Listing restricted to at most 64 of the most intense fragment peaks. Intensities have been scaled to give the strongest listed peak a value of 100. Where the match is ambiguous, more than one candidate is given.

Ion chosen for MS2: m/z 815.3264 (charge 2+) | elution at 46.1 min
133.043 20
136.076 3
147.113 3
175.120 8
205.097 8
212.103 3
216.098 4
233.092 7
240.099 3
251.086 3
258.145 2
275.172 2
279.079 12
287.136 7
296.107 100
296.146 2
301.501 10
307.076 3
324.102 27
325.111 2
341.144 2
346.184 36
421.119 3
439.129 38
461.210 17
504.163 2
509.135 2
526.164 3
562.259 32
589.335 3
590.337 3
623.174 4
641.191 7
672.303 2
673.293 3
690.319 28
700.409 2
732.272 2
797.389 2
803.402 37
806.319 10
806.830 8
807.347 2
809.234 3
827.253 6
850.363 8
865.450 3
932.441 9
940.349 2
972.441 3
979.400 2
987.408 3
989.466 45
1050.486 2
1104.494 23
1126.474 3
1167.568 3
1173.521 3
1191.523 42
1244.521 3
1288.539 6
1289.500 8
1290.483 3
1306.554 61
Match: C[Carbamidomethyl]YDSDGELQTDGNR
Reliability: 99%
Modifications: carbamidomethylation on C1 | Monoisotopic mass: 1628.6373 Da | Precursor mass error: +0.6 ppm | Share of listed intensity explained: 80% | Bond coverage: 11 of 13 | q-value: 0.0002 | Source protein: BH3-interacting domain death agonist (BID, Q8JGM8) | Organism: Gallus gallus | Observed mass: 1628.638 Da | Specificity: one end was not made by the enzyme
Labelled peaks:
133.043 20 a1
136.076 3 immonium Y
147.113 3 ?
175.120 8 y1
205.097 8 ?
212.103 3 ?
216.098 4 ?
233.092 7 ?
240.099 3 ?
251.086 3 ?
258.145 2 ?
275.172 2 ?
279.079 12 ?
287.136 7 ?
296.107 100 a2
296.146 2 ?
301.501 10 ?
307.076 3 ?
324.102 27 b2
325.111 2 ?
341.144 2 ?
346.184 36 y3
421.119 3 b3-H2O
439.129 38 b3
461.210 17 y4
504.163 2 ?
509.135 2 ?
526.164 3 b4
562.259 32 y5
589.335 3 ?
590.337 3 ?
623.174 4 b5-H2O
641.191 7 b5
672.303 2 y6-H2O
673.293 3 y6-NH3
690.319 28 y6
700.409 2 ?
732.272 2 ?
797.389 2 ?
803.402 37 y7
806.319 10 precursor-H2O++
806.830 8 ?
807.347 2 ?
809.234 3 ?
827.253 6 b7
850.363 8 ?
865.450 3 ?
932.441 9 y8
940.349 2 ?
972.441 3 y9-NH3
979.400 2 ?
987.408 3 ?
989.466 45 y9
1050.486 2 ?
1104.494 23 y10
1126.474 3 ?
1167.568 3 ?
1173.521 3 y11-H2O
1191.523 42 y11
1244.521 3 ?
1288.539 6 y12-H2O
1289.500 8 ?
1290.483 3 ?
1306.554 61 y12

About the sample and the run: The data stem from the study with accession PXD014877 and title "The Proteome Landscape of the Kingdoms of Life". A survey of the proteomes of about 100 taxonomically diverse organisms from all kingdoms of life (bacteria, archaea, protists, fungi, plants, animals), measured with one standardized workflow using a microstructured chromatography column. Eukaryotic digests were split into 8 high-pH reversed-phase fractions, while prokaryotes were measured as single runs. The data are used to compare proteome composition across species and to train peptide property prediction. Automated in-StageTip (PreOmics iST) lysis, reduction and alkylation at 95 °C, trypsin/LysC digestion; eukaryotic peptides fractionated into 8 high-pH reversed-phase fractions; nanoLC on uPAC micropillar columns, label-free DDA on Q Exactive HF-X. Sample conditions: organism: Gallus gallus; fraction: high-pH fraction 7. The protein sample was treated with trypsin for digestion. The spectra were recorded with HCD fragmentation.